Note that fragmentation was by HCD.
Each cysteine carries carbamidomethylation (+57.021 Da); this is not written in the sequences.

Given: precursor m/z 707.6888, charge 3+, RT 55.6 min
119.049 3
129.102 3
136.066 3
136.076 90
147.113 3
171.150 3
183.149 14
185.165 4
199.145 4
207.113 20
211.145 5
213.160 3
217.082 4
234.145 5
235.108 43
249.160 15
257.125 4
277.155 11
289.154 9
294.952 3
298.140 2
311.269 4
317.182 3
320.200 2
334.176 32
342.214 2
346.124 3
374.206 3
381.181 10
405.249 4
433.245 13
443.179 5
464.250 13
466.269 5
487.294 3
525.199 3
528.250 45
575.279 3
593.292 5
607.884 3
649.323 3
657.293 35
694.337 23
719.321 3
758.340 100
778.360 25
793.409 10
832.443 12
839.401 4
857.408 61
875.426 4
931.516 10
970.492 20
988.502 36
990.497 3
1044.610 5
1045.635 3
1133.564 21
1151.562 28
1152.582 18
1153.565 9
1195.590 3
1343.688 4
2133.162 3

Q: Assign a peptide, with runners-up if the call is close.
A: YAVVSEEPIYIVTEFM[Oxidation]SK [99%]

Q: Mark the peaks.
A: 147.113 [y1], 234.145 [y2], 381.181 [y3], 528.250 [y4], 657.293 [y5], 758.340 [y6], 857.408 [y7], 970.492 [y8], 1133.564 [y9], 1343.688 [y11], 235.108 [b2], 334.176 [b3], 433.245 [b4], 649.323 [b6], 778.360 [b7], 988.502 [b9], 1151.562 [b10], 129.102 [y1-18], 317.182 [y3-64], 464.250 [y4-64], 593.292 [y5-64], 694.337 [y6-64], 793.409 [y7-64], 839.401 [y7-18], 207.113 [a2], 405.249 [a4], 171.150 [internal VV-28], 183.149 [internal PI-28], 185.165 [internal IV-28], 199.145 [internal VV], 211.145 [internal PI], 213.160 [internal IV], 217.082 [internal SE], 249.160 [internal IY-28], 277.155 [internal IY], 346.124 [internal SEE], 374.206 [internal PIY], 443.179 [internal SEEP], 487.294 [internal PIYI], 525.199 [internal TEFM[Oxidation]], 136.076 [imm(Y)]

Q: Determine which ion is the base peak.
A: The ion y6 gives the peak at m/z 758.340; it corresponds to the last 6 residues (TEFMSK), charge 1+.

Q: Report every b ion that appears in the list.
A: b2, b3, b4, b6, b7, b9 and b10.

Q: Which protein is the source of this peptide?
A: Tyrosine-protein kinase Yes (YES1, P07947), residues 336 to 353.